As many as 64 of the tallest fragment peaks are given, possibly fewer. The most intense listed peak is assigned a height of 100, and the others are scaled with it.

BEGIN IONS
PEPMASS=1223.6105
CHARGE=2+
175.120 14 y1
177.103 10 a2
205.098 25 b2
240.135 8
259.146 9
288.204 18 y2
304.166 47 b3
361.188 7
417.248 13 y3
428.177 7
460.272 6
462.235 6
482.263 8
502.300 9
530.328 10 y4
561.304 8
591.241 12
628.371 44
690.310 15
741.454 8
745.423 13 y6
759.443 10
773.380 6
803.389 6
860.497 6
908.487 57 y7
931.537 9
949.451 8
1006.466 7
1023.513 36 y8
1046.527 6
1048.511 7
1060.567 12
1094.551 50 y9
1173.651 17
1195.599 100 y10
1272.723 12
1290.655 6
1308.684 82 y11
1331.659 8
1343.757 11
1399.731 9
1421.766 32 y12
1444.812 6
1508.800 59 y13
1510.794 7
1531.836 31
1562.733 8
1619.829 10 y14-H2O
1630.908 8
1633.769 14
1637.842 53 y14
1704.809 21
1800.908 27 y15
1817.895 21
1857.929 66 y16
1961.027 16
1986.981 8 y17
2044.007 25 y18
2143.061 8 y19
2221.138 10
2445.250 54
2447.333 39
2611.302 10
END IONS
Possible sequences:
* GFVVGEGYESLLTADYSQIELR [0.99]
Mods: none; Molecular formula: C110H168N26O37; Theoretical neutral mass: 2445.2064 Da; Intensity explained: 59%; Species: Streptomyces rimosus; Order not shown by the fragments: G1-F2, S17-Q18

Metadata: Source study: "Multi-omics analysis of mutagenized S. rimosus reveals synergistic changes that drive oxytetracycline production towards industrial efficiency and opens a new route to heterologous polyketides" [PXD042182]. Species sampled: Streptomyces rimosus subsp. rimosus. Sample details: material: cells. The peptides come from proteins digested with trypsin. The measurements were made on Q Exactive HF. The peak lists were processed by MaxQuant, which moves fragments of known charge to their 1+ m/z.